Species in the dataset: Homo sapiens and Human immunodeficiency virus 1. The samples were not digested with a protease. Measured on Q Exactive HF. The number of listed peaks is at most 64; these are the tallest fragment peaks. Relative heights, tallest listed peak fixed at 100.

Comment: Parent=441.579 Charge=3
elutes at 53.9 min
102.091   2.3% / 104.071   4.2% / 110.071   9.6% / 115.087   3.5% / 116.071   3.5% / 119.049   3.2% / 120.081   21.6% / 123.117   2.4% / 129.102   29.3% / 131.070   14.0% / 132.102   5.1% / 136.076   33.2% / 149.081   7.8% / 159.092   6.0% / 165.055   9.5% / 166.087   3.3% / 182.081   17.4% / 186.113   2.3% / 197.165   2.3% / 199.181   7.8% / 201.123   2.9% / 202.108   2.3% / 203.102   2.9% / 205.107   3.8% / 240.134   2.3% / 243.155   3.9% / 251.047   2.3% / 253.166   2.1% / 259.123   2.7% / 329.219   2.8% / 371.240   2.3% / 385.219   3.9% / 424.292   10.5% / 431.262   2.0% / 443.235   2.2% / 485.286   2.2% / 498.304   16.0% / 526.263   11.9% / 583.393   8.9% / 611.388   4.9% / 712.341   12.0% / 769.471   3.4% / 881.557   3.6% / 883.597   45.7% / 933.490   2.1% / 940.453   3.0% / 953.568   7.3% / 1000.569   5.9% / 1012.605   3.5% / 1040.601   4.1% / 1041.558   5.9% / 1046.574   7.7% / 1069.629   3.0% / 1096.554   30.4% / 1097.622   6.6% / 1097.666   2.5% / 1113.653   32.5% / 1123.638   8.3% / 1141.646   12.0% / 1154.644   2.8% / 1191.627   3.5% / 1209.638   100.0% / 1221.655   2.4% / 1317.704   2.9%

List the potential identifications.
IIRDLWRSTY (prob. 99%)

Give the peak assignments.
y1 (182.08), y4 (526.26), y5 (712.34), y7 (940.45), y8 (1096.55), y9 (1209.64), b4 (498.30), b5 (611.39), b7 (953.57), b8 (1040.60), b9 (1141.65), y9-H2O (1191.63), b9-H2O (1123.64), a2 (199.18), a5 (583.39), a8 (1012.61), a9 (1113.65), IRD internal (385.22), immonium Y (136.08), immonium W (159.09)